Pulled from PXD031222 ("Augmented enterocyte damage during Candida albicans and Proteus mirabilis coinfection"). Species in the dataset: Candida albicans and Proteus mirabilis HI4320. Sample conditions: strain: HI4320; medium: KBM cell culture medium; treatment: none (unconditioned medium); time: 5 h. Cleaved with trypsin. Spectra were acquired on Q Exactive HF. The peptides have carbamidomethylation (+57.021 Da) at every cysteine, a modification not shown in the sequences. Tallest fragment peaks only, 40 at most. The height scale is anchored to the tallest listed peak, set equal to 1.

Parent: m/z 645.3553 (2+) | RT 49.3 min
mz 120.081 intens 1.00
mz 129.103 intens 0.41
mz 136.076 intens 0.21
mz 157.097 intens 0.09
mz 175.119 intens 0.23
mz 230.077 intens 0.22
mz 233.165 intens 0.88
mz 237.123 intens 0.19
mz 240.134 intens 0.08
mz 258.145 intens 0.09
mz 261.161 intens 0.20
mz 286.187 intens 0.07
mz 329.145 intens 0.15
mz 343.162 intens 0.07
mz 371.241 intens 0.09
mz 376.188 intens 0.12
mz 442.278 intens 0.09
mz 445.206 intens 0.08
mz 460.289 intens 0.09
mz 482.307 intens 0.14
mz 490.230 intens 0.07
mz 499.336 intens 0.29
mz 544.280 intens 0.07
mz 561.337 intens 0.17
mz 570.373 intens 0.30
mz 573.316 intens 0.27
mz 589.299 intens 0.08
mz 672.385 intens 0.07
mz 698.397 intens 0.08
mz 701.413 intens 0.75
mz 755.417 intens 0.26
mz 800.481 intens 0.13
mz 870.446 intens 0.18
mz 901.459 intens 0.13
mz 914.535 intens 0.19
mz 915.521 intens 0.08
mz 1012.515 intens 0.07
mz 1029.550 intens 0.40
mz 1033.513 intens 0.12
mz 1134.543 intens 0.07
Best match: FIDNVMAPVRK (confidence 99%)
Calculated mass: 1288.6962 Da | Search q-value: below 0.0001 | Precursor neutral mass: 1288.696 Da
Fragment ions: 499.34 [y4], 570.37 [y5], 701.41 [y6], 800.48 [y7], 1029.55 [y9], 261.16 [b2], 376.19 [b3], 490.23 [b4], 589.30 [b5], 129.10 [y1-H2O], 286.19 [y2-NH3], 482.31 [y4-NH3], 233.17 [a2], 230.08 [internal-DN], 329.15 [internal-DNV], 343.16 [internal-IDN], 120.08 [imm. F]